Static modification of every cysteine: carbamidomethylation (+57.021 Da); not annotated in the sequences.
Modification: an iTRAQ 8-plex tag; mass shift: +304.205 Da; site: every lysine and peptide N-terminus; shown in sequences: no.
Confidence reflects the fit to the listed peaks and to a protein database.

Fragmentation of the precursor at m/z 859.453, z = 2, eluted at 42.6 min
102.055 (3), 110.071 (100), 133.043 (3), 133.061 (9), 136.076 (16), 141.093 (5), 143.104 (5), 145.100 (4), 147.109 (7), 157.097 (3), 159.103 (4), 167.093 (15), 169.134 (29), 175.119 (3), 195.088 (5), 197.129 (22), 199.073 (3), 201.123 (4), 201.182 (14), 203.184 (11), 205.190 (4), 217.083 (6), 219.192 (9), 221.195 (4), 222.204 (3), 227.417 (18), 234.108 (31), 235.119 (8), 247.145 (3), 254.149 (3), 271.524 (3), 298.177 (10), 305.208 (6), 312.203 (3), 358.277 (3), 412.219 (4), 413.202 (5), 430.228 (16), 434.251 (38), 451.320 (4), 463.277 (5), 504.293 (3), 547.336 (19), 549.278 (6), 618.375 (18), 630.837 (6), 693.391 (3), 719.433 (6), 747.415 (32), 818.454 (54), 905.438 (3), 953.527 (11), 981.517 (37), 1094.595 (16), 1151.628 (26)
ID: EIAEAYLGHPVTN
Estimated confidence: 0.99
Elemental formula: C70[13C]7H120N19[15N]O24 | Explained intensity: 78% | Peptide ends: one end was not made by the enzyme | Order taken from the database: P10-V11
Fragment ions: imm E 102.055, imm H 110.071, y1 133.061, imm Y 136.076, internal GH-CO 167.093, internal PV-CO 169.134, internal GH 195.088, internal PV 197.129, internal VT 201.123, y2-NH3 217.083, y2 234.108, internal HP 235.119, internal PVT 298.177, y4-H2O 412.219, y4-NH3 413.202, y4 430.228, b1 434.251, b2 547.336, y5-H2O 549.278, b3 618.375, b4 747.415, b5 818.454, a6 953.527, b6 981.517, b7 1094.595, b8 1151.628

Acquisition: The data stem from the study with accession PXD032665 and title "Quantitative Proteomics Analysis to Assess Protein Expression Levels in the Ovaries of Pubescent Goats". Species: Capra hircus. Digestion was done with trypsin. The experiment used Q Exactive HF as its mass spectrometer.